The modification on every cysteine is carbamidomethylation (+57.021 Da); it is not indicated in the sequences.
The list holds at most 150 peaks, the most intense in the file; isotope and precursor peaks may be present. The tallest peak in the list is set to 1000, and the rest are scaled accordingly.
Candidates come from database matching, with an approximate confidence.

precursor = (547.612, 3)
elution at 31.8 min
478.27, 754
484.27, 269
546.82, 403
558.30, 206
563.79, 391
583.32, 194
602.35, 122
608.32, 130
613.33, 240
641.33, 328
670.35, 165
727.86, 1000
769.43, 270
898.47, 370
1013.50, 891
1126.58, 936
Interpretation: SVDNVLDEKYPAYK (0.99)
Modified residues: none | Monoisotopic mass: 1639.8094 Da | Intensity explained: 80% | Cleavages seen: 9 of 13 | Measured neutral mass: 1639.814 Da
Assigned peaks:
  478.27 y4
  563.79 y9^2
  613.33 y10^2
  641.33 y5
  670.35 y11^2
  727.86 y12^2
  769.43 y6
  898.47 y7
  1013.50 y8
  1126.58 y9

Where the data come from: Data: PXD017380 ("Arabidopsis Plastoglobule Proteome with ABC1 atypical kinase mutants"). The sample analysed here came from Arabidopsis thaliana. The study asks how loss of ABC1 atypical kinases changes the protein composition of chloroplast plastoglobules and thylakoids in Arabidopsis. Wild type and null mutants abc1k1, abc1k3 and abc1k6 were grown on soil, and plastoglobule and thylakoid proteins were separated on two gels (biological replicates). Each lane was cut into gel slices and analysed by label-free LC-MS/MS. Experimental condition: strain: Col-0; time: 2.5 weeks growth; medium: soil, 16 hour photoperiod. Protease for the digest: trypsin. The data come from Q Exactive.